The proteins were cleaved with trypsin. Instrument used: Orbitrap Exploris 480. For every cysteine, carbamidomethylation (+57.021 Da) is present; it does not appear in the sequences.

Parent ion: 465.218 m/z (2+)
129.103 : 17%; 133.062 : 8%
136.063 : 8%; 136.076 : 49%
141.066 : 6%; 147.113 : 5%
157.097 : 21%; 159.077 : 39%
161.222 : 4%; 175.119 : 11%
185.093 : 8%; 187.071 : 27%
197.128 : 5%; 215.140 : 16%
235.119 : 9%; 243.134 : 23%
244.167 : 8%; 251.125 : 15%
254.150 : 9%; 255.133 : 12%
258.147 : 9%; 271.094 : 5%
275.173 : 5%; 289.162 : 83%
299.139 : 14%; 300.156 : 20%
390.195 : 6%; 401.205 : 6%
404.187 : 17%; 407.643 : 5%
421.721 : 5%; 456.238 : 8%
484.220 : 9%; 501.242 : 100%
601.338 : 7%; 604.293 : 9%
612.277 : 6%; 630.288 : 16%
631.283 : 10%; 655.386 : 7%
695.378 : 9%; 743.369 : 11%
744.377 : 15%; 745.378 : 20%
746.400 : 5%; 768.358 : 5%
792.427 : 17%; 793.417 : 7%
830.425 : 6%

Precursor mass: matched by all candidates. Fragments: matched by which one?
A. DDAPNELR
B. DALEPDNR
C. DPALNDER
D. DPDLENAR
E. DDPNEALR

Option B. Matches (b and y ions) = 1 for A, 9 for B, 1 for C, 1 for D and 1 for E.

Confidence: secure, 99%
Assignments: y1 +R (175.119) | y2 +N (289.162) | y3 +D (404.187) | y4 +P (501.242) | y4(2+) (251.125) | y5 +E (630.288) | y6 +L (743.369) | b2 +DA (187.071) | b3 +L (300.156) | y4-NH3 (484.220) | y5-H2O (612.277) | a2 (159.077) | int LE-CO (215.140) | int LE (243.134)